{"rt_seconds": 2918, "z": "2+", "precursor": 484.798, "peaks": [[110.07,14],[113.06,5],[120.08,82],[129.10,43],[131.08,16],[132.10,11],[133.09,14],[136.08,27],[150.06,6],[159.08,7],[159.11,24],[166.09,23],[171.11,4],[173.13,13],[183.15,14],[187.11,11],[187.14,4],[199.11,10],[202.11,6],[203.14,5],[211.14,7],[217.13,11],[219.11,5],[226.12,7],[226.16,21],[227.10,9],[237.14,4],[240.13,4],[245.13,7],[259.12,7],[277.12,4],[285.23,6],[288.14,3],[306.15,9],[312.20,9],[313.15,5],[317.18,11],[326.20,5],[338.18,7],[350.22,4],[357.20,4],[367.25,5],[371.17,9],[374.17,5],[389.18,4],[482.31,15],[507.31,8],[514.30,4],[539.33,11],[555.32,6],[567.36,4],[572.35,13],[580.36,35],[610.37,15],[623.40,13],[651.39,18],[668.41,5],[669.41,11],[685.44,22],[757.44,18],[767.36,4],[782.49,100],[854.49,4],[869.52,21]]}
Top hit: VSPIRVNAL (confident, 98%)
Modified residues: none
Chemical formula: C43H77N13O12
Theoretical neutral mass: 967.5815 Da
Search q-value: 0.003
Protein match: A disintegrin and metalloproteinase with thrombospondin motifs 9 (ADAMTS9, Q9P2N4)
Position in protein: 51-59
Species: Homo sapiens
Interpreted peaks: 782.49 (y7), 580.36 (internal PIRVN), 159.11 (a2), 685.44 (y6), 869.52 (y8), 651.39 (internal PIRVNA), 572.35 (y5), 132.10 (y1), 187.11 (b2), 555.32 (y5-17), 367.25 (internal PIR), 203.14 (y2), 668.41 (y6-17)

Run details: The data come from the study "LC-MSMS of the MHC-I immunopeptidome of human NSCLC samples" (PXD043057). Biological source: Homo sapiens. Recorded for this sample: material: lung tumor tissue; clinical group: non-small cell lung carcinoma; extract: MHC class I immunoprecipitation (W6/32), eluted peptides. There was no protease digestion in this experiment. The peptides were measured on orbitrap.